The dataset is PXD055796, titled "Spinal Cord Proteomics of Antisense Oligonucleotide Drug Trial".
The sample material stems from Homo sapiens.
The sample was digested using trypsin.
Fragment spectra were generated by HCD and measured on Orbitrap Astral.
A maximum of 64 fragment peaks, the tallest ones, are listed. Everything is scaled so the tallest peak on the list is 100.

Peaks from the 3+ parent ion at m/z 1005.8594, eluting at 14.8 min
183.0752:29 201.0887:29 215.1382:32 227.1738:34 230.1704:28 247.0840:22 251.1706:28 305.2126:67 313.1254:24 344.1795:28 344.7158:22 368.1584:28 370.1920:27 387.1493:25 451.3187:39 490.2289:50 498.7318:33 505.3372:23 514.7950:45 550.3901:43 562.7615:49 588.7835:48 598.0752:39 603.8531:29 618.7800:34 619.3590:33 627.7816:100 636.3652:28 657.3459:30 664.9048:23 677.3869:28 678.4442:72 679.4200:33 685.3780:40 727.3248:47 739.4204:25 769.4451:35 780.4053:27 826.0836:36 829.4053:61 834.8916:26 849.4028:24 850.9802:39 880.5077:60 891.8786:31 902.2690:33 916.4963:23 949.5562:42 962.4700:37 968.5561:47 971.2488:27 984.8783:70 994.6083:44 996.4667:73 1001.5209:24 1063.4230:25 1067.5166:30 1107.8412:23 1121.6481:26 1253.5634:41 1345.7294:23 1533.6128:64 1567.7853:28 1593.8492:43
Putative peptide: [TMTpro]-TVDC[Carbamidomethyl]SEAGEAELTIEILSDAGVK[TMTpro]
Assignment confidence: very likely, 90%
Modified residues: a TMTpro tag on the N-terminus, carbamidomethylation on C4 and a TMTpro tag on K23
Molecular formula: C116[13C]14H217N27[15N]4O47S
Precursor error: -1.7 ppm
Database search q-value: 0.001
Species: Homo sapiens
Measured neutral mass: 3014.556 Da
Order not shown by the fragments: T1-V2, D3-E6, G8-E9, A10-L17, S18-D19, A20-G21
Ion assignments: {"305.2126": "cleaved tag", "451.3187": "y1", "505.3372": "b2", "550.3901": "y2", "678.4442": "y4", "849.4028": "b5-H2O", "880.5077": "y6", "996.4667": "b6", "1067.5166": "b7", "1253.5634": "b9"}